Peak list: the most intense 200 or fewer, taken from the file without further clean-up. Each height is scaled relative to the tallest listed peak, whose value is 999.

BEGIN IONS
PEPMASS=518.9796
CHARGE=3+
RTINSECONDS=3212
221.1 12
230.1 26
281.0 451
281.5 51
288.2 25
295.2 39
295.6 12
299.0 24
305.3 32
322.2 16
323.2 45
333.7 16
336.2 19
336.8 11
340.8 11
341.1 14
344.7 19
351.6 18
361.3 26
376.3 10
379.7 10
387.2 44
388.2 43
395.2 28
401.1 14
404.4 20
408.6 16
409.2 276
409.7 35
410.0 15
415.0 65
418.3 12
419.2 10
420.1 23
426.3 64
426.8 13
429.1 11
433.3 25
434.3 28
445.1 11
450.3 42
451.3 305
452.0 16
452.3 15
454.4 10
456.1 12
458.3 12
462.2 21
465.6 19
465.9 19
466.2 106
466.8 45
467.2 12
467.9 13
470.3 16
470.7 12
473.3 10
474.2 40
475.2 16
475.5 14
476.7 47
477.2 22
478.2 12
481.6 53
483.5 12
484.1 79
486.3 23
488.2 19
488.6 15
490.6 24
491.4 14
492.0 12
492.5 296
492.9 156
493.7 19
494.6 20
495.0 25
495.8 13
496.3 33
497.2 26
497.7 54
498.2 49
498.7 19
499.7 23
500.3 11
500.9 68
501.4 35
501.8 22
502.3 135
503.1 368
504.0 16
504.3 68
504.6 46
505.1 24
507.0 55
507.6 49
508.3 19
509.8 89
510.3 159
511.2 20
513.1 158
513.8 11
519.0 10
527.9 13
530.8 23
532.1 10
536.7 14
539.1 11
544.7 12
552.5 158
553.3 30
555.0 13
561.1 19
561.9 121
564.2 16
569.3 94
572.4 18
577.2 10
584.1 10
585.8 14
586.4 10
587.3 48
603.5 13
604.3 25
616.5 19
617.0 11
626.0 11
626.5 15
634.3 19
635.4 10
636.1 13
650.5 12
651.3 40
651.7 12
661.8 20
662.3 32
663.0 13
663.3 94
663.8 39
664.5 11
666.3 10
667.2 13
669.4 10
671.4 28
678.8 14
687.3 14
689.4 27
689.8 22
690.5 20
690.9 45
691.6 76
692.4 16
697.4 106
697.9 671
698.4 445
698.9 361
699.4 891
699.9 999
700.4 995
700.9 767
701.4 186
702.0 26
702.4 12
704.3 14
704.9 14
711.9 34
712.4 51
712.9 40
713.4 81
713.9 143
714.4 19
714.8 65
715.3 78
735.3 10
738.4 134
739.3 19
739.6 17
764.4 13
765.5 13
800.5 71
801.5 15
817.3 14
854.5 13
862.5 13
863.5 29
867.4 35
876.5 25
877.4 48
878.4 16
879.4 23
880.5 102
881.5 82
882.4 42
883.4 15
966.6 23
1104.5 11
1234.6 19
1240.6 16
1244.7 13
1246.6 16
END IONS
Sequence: [+304.2071]-QRVEWTK[+304.2071] (confidence 90%)
PTMs: a TMTpro tag on the N-terminus and a TMTpro tag on K7 | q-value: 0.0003 | Source protein: Iron-sulfur-binding reductase (KY5_4231c, A0A291QC13) | Location: 451-457 | Residues the ladder does not order: none
Fragment ions:
  409.2 b4^2+
  451.3 y1
  502.3 b5^2+
  513.1 parent-H2O^3+
  552.5 y2
  561.9 y6^2+
  738.4 y3
  739.3 y3 isotope
  867.4 y4
  966.6 y5

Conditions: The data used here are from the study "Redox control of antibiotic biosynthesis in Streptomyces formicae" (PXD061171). Sample source (organism): Streptomyces formicae. The sample: material: whole-cell biomass; medium: SFM agar; time: 5 days growth. The proteins were cleaved with trypsin. MS instrument: Orbitrap Eclipse | fragmentation: CID. Expect fragment mass errors of up to 0.5 m/z.